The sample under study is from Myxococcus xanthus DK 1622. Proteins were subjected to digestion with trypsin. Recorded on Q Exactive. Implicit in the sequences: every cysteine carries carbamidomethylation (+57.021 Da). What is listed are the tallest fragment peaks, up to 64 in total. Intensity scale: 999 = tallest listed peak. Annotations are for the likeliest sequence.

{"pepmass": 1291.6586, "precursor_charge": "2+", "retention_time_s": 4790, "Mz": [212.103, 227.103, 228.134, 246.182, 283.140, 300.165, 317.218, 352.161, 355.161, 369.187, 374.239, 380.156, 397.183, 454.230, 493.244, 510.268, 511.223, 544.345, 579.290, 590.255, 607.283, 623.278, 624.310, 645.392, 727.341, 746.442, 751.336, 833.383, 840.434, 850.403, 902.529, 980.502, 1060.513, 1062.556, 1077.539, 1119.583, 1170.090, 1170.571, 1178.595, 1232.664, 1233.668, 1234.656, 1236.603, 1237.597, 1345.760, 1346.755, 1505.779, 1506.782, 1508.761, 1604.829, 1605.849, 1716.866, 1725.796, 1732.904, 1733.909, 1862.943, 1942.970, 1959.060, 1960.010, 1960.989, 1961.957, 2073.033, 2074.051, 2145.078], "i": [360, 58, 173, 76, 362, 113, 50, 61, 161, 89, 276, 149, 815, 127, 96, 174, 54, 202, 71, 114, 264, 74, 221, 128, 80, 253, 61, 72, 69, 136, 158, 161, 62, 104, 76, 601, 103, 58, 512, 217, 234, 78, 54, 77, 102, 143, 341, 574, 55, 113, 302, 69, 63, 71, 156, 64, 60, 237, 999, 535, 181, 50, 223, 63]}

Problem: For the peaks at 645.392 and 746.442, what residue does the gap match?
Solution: Spacing 101.050 -> threonine (T), residue mass 101.048.

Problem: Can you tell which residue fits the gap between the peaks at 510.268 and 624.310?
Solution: Observed difference: 114.042. Matching residue: asparagine (N). Residue mass: 114.043.

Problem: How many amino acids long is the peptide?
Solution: A total of 25 residues.

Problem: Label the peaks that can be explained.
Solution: y2 at 246.182; y3 at 317.218; y4 at 374.239; y6 at 544.345; y7 at 645.392; y8 at 746.442; y10 at 902.529; y11 at 1062.556; y12 at 1119.583; y13 at 1232.664; y14 at 1345.760; y15 at 1505.779; y16 at 1604.829; y17 at 1732.904; y20 at 2073.033; b2 at 228.134; b5 at 510.268; b6 at 624.310; b8 at 850.403; b10 at 1077.539; b5-NH3 at 493.244; b6-NH3 at 607.283; b8-NH3 at 833.383; b10-NH3 at 1060.513; internal-PNA at 283.140; internal-PEQ at 355.161; internal-NPNA at 397.183; internal-PEQV at 454.230; internal-PNANPE at 623.278; internal-PEQVCL at 727.341; y13 iso1 at 1233.668; y14 iso1 at 1346.755; y15 iso1 at 1506.782

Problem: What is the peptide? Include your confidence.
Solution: INPNANPEQVCLLGCGVTTGLGAVK
Reliability: 0.99

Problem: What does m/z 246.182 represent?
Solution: m/z 246.182 represents y2, namely the last 2 residues (VK), charge 1+.

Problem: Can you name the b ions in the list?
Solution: b2, b5, b6, b8 and b10.

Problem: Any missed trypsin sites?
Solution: It has none.